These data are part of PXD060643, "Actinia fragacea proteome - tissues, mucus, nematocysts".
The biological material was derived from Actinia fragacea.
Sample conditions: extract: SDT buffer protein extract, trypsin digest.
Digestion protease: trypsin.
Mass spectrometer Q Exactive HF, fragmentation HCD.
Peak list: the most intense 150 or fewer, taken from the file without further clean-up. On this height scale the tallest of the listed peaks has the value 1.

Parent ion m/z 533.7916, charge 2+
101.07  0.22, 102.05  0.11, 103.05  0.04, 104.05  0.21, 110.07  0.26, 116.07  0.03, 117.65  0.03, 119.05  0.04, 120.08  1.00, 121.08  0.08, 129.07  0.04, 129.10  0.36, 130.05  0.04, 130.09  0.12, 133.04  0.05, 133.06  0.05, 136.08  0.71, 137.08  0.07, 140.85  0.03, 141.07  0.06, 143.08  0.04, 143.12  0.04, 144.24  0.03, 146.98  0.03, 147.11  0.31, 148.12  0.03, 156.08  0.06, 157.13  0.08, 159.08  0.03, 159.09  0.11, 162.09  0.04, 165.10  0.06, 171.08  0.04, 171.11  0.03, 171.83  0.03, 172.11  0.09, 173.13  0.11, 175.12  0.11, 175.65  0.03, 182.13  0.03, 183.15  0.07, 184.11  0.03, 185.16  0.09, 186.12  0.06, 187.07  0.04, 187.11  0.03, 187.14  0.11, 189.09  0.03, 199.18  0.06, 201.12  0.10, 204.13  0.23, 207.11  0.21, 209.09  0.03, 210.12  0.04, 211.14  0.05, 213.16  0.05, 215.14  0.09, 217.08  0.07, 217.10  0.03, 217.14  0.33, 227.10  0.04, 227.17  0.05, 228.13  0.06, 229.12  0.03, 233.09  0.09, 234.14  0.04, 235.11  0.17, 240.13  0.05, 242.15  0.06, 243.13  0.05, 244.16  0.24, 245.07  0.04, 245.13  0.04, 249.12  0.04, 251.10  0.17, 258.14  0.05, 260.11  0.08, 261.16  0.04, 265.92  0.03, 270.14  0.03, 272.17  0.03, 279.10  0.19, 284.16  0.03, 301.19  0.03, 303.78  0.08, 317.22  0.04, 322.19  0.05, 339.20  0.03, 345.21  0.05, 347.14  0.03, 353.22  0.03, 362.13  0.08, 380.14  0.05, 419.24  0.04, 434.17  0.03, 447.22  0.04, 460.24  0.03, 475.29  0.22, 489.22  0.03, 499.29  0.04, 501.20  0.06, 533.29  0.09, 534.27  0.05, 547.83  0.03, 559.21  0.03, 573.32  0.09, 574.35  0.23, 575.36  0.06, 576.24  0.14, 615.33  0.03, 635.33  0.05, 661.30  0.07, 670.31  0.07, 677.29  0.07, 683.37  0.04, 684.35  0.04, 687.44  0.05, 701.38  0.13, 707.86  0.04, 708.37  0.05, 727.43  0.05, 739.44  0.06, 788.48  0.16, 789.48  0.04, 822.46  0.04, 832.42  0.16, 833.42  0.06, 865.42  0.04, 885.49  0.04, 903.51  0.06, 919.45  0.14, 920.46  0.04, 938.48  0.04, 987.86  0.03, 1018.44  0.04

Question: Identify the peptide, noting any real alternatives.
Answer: YDTLVGTIGK, high

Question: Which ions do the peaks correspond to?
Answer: y1-H2O (129.10) | y1-NH3 (130.09) | immonium Y (136.08) | immonium Y M+1 (137.08) | y1 (147.11) | y1 M+1 (148.12) | y2-H2O (186.12) | y2-NH3 (187.11) | y2 (204.13) | internal-VGT-H2O (240.13) | a2 (251.10) | internal-VGT (258.14) | b2 (279.10) | y3 (317.22) | b3-H2O (362.13) | b3 (380.14) | y5 (475.29) | y6 (574.35) | y6 M+1 (575.36) | y7 (687.44) | y8 (788.48) | y8 M+1 (789.48) | y9-H2O (885.49) | y9 (903.51)

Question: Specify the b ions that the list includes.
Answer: b2 and b3.

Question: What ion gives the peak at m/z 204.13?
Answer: The annotation at m/z 204.13 is y2, which stands for the last 2 residues (GK), charge 1+.